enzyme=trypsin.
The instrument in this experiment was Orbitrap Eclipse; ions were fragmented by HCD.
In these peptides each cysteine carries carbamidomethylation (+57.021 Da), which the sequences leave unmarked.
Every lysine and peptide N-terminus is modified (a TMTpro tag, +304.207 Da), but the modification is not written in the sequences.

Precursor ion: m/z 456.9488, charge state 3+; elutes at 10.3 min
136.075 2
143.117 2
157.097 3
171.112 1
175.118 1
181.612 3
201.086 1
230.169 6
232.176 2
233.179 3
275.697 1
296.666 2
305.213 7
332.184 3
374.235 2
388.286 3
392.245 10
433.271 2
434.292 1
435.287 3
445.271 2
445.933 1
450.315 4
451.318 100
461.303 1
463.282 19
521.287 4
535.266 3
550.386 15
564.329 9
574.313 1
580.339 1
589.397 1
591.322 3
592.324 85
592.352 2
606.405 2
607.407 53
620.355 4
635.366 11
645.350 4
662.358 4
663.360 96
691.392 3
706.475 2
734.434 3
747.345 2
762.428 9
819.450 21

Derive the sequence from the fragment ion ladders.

A precursor at m/z 456.9488 with charge 3+ means a neutral mass of 1367.825 Da.

y series from the C-terminal end, starting value H2O + H+ (19.018):
y1 451.318: +432.300 = K(+304.21)
y2 550.386: +99.068 = V
y3 607.407: +57.021 = G
y4 706.475: +99.068 = V
Delta (MH+ - last y): 662.36 = residues not identified by this step

b ladder, read from the N-terminal end, beginning with a proton (1.007):
b1 392.245: +391.238 = S with the terminal +304.21
b2 463.282: +71.037 = A
b3 592.324: +129.042 = E
b4 663.360: +71.036 = A
b5 762.428: +99.068 = V
b6 819.450: +57.022 = G
The whole peptide (MH+ - H2O) lies 531.37 above the last b ion, matching maybe K(+304.21) + V; order not shown

Peptide match SAEAVGVK; calc. mass 1367.827 Da.

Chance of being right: 99%
Fragment ions:
451.32: y1
663.36: b4
592.32: b3
607.41: y3
819.45: b6
463.28: b2
550.39: y2
635.37: a4
392.25: b1
762.43: b5
564.33: a3
305.21: whole tag
645.35: b4-H2O
157.10: internal VG
734.43: a5
435.29: a2
706.48: y4
143.12: internal AV-CO
445.27: b2-H2O
589.40: y3-H2O
434.29: y1-NH3
201.09: internal AE
275.70: y2++
171.11: internal AV
574.31: b3-H2O